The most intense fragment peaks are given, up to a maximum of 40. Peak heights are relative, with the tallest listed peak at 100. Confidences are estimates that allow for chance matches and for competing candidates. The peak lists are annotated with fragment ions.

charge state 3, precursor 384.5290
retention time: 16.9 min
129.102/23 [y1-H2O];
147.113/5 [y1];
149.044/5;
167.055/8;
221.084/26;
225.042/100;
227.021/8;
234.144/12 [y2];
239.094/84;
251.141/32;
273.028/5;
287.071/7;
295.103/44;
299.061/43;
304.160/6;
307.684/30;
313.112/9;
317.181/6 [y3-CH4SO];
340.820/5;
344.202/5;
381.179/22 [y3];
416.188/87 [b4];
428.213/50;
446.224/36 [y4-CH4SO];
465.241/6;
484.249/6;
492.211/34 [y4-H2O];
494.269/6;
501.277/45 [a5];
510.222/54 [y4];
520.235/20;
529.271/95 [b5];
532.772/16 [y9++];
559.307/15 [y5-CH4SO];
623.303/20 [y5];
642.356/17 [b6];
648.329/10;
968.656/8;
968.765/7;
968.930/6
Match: SGRDLLEM[+15.9949]SK, probability 99%
Modified residues: oxidation on M8; Calculated mass: 1150.5652 Da; Precursor mass error: -0.0 ppm; Intensity explained: 48%; Cleavages seen: 7 of 9; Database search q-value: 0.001; Residues whose order the peaks leave open: G2-D4

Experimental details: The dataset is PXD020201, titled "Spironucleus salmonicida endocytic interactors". Species sampled: Spironucleus salmonicida. Experimental condition: extract: native anti-HA co-immunoprecipitation eluate. The digestion used trypsin. The instrument in this experiment was Orbitrap Fusion Lumos.